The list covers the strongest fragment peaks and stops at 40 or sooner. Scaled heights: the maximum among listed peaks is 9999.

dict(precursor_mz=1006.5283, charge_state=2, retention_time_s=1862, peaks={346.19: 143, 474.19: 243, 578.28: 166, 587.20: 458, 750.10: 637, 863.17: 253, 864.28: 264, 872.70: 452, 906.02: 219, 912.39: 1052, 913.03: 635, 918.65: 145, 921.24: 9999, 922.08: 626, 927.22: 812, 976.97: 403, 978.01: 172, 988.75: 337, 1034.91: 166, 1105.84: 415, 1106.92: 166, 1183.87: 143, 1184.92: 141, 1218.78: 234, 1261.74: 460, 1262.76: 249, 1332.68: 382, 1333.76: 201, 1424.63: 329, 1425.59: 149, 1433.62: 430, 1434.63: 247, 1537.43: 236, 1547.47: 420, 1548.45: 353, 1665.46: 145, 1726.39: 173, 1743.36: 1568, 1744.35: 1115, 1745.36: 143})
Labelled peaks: 346.19 y3, 474.19 y4, 587.20 y5, 750.10 y6, 863.17 y7, 872.70 y15^2, 921.24 y16^2, 578.28 b5, 912.39 y16-18^2
Sequence: (+57.02)-IPPVNTNLENLYLQGNR (90%)
PTMs: carbamidomethylation on the N-terminus | Molecular formula: C88H142N26O28 | Theoretical neutral mass: 2011.0487 Da | Mass error: -3.3 ppm | Intensity explained: 54% | Bonds covered: 8 of 16 | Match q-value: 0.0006 | Protein: Fibromodulin (FMOD, Q06828) | Residues: 308-324 | Observed mass: 2011.042 Da | Stretches of unproven order: P3-N5, T6-N10, G15-R17

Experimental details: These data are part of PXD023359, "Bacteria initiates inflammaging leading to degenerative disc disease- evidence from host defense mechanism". Taxonomy: Homo sapiens. Recorded for this sample: clinical group: normal disc. For digestion, trypsin was used. MS instrument: LTQ Orbitrap Velos | fragmentation: CID. Fragments were measured at unit resolution, so match them within 0.5 m/z.